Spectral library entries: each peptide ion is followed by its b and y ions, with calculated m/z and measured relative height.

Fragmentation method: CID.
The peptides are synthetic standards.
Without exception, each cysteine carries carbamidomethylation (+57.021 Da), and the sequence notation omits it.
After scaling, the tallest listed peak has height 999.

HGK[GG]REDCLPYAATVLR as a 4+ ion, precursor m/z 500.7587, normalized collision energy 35
{175.119, 10} (y1),
{219.116, 10} (b3^2),
{244.663, 20} (y4^2),
{280.182, 40} (y5^2),
{288.203, 70} (y2),
{315.700, 10} (y6^2),
{361.688, 90} (b5^2),
{370.842, 40} (b8^3),
{387.271, 100} (y3),
{397.232, 10} (y7^2),
{403.193, 230} (b9^3),
{419.202, 20} (b6^2),
{437.226, 80} (b3),
{445.758, 40} (y8^2),
{457.547, 270} (b10^3),
{481.226, 999} (b11^3),
{488.319, 170} (y4),
{538.588, 140} (b13^3),
{555.759, 210} (b8^2),
{559.356, 110} (y5),
{571.611, 40} (b14^3),
{593.327, 10} (b4),
{602.649, 10} (y14^3),
{604.285, 30} (b9^2),
{609.305, 10} (b15^3),
{621.656, 10} (y15^3),
{630.393, 90} (y6),
{685.817, 220} (b10^2),
{721.336, 140} (b11^2),
{722.369, 140} (b5),
{756.854, 20} (b12^2)

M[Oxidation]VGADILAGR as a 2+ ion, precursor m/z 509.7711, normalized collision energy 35
{175.119, 20} (y1),
{232.140, 70} (y2),
{247.111, 180} (b2),
{303.178, 160} (y3),
{304.133, 90} (b3),
{375.170, 70} (b4),
{386.719, 10} (y8^2),
{416.262, 230} (y4),
{436.253, 10} (y9^2),
{490.197, 80} (b5),
{529.346, 120} (y5),
{603.281, 70} (b6),
{644.373, 240} (y6),
{715.410, 130} (y7),
{716.365, 100} (b7),
{772.431, 999} (y8),
{787.402, 40} (b8),
{871.500, 40} (y9)

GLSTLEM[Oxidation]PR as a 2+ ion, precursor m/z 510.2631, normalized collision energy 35
{171.113, 67} (b2),
{258.145, 81} (b3),
{272.172, 230} (y2),
{331.171, 27} (y5^2),
{359.193, 27} (b4),
{381.694, 27} (y6^2),
{419.207, 230} (y3),
{425.210, 446} (y7^2),
{472.277, 472} (b5),
{548.250, 999} (y4),
{601.319, 108} (b6),
{661.334, 283} (y5),
{748.355, 175} (b7),
{762.381, 162} (y6),
{849.413, 243} (y7)

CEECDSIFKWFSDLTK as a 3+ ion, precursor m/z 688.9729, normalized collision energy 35
{248.160, 10} (y2),
{290.081, 80} (b2),
{361.245, 80} (y3),
{419.123, 60} (b3),
{448.729, 30} (y7^2),
{476.271, 20} (y4),
{512.777, 90} (y8^2),
{563.304, 120} (y5),
{585.234, 20} (b9^2),
{586.311, 150} (y9^2),
{642.853, 40} (y10^2),
{678.273, 40} (b10^2),
{710.372, 170} (y6),
{743.882, 120} (y12^2),
{781.213, 10} (b6),
{823.898, 330} (y13^2),
{852.837, 50} (b13^2),
{888.419, 999} (y14^2),
{894.297, 40} (b7),
{896.451, 300} (y7),
{952.940, 130} (y15^2),
{959.903, 10} (b15^2),
{1024.546, 80} (y8),
{1041.365, 50} (b8),
{1169.460, 20} (b9),
{1171.615, 30} (y9)

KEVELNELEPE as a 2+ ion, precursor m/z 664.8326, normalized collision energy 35
{245.113, 390} (y2),
{357.213, 10} (b3),
{374.156, 20} (y3),
{486.256, 30} (b4),
{487.240, 20} (y4),
{542.780, 20} (b9^2),
{591.306, 30} (b10^2),
{599.340, 100} (b5),
{616.282, 30} (y5),
{713.383, 30} (b6),
{730.325, 30} (y6),
{842.425, 30} (b7),
{843.409, 20} (y7),
{955.509, 90} (b8),
{972.452, 10} (y8),
{1084.552, 999} (b9)

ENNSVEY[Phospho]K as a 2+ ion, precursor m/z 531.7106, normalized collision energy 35
{244.093, 120} (b2),
{358.136, 30} (b3),
{390.142, 450} (y2),
{410.168, 160} (y6^2),
{445.168, 40} (b4),
{467.189, 60} (y7^2),
{519.185, 999} (y3),
{544.236, 30} (b5),
{618.253, 400} (y4),
{673.279, 60} (b6),
{705.286, 310} (y5),
{819.328, 150} (y6),
{916.308, 30} (b7)

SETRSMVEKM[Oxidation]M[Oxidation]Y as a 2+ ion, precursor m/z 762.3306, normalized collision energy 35
{329.117, 200} (y2),
{476.152, 400} (y3),
{598.276, 200} (b10^2),
{604.247, 300} (y4),
{654.293, 999} (y10^2),
{671.794, 400} (b11^2),
{692.303, 200} (b6),
{733.290, 200} (y5),
{791.372, 599} (b7),
{832.358, 100} (y6),
{920.414, 599} (b8),
{1048.509, 799} (b9),
{1195.545, 200} (b10)

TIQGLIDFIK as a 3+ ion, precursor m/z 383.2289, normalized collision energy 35
{147.113, 250} (y1),
{215.139, 167} (b2),
{374.734, 999} (y6^2),
{522.292, 500} (y4),
{523.816, 83} (y9^2)

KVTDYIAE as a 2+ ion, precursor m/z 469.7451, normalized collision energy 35
{148.060, 310} (y1),
{219.098, 480} (y2),
{228.171, 30} (b2),
{329.218, 60} (b3),
{332.182, 100} (y3),
{360.700, 40} (b6^2),
{396.219, 270} (b7^2),
{444.245, 70} (b4),
{495.245, 60} (y4),
{607.309, 160} (b5),
{610.272, 70} (y5),
{711.320, 70} (y6),
{720.393, 989} (b6),
{791.430, 999} (b7),
{810.388, 20} (y7)

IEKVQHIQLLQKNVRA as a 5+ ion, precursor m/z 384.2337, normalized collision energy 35
{243.134, 250} (b2),
{326.191, 500} (b8^3),
{345.224, 375} (y3),
{358.214, 250} (y6^2),
{368.211, 375} (b6^2),
{394.915, 375} (y10^3),
{414.756, 500} (y7^2),
{424.753, 250} (b7^2),
{459.267, 624} (y4),
{471.298, 999} (y8^2),
{488.782, 250} (b8^2),
{516.311, 500} (y13^3),
{535.327, 375} (y9^2),
{545.324, 375} (b9^2),
{587.362, 125} (y5),
{601.866, 125} (b10^2),
{602.023, 125} (y15^3),
{665.896, 250} (b11^2)

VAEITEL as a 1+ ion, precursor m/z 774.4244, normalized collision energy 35
{261.145, 10} (y2),
{300.155, 90} (b3),
{362.192, 50} (y3),
{413.239, 180} (b4),
{475.276, 70} (y4),
{514.287, 200} (b5),
{604.319, 70} (y5),
{643.330, 999} (b6),
{675.356, 40} (y6)

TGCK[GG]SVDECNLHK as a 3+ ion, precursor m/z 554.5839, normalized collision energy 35
{159.076, 30} (b2),
{281.126, 20} (b4^2),
{284.172, 140} (y2),
{319.107, 120} (b3),
{324.642, 20} (b5^2),
{336.168, 260} (y5^2),
{374.176, 70} (b6^2),
{397.256, 60} (y3),
{400.690, 569} (y6^2),
{431.690, 100} (b7^2),
{458.203, 559} (y7^2),
{496.211, 330} (b8^2),
{507.737, 190} (y8^2),
{511.299, 180} (y4),
{561.245, 110} (b4),
{576.226, 20} (b9^2),
{633.248, 50} (b10^2),
{648.277, 150} (b5),
{671.329, 360} (y5),
{672.322, 999} (y10^2),
{689.790, 50} (b11^2),
{747.345, 170} (b6),
{752.338, 799} (y11^2),
{758.319, 390} (b12^2),
{780.848, 500} (y12^2),
{800.372, 270} (y6),
{862.372, 270} (b7),
{915.399, 539} (y7),
{991.415, 60} (b8),
{1014.467, 40} (y8),
{1101.499, 40} (y9),
{1378.573, 20} (b11)

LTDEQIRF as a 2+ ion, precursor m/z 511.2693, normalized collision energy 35
{166.086, 60} (y1),
{215.139, 270} (b2),
{322.187, 480} (y2),
{330.166, 50} (b3),
{404.203, 40} (y6^2),
{428.730, 490} (b7^2),
{435.271, 220} (y3),
{454.727, 100} (y7^2),
{459.209, 100} (b4),
{563.330, 210} (y4),
{587.267, 110} (b5),
{692.373, 170} (y5),
{700.351, 170} (b6),
{807.400, 999} (y6),
{856.452, 150} (b7),
{908.447, 160} (y7)